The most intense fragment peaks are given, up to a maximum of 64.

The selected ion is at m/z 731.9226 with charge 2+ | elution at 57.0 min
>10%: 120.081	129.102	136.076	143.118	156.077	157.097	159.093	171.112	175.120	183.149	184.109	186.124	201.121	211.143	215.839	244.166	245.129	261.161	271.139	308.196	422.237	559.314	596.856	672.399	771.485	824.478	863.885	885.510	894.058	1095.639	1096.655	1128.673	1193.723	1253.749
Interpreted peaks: y1 at 175.120, y5 at 559.314, y6 at 672.399, y7 at 771.485, y8 at 885.510, y10 at 1095.639, y11²⁺ at 596.856, b2 at 157.097, b3 at 271.139, y2-NH3 at 245.129, a2 at 129.102, int(PI-CO) at 183.149, int(SL) at 201.121, int(PI) at 211.143, int(PPI) at 308.196, int(NPPI) at 422.237
Candidate: GVNPPINVLPSLSR, probability 99%
Mods: none
Precursor error: +0.2 ppm
Explained intensity: 53%
Cleavages seen: 8 of 13
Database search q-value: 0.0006

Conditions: Trypsin shaving of the conidial surface of four Aspergillus species (A. fumigatus, A. fischeri, A. oerlinghausenensis, A. lentulus) in resting and swollen (4 h germinated) conidia. The aim is to find surface proteins unique to A. fumigatus. Three biological replicates per species. Conditions of this sample: material: conidial surface peptides (trypsin shaving); medium: potato dextrose agar. Proteolysis was carried out with trypsin. Data were collected on Q Exactive HF.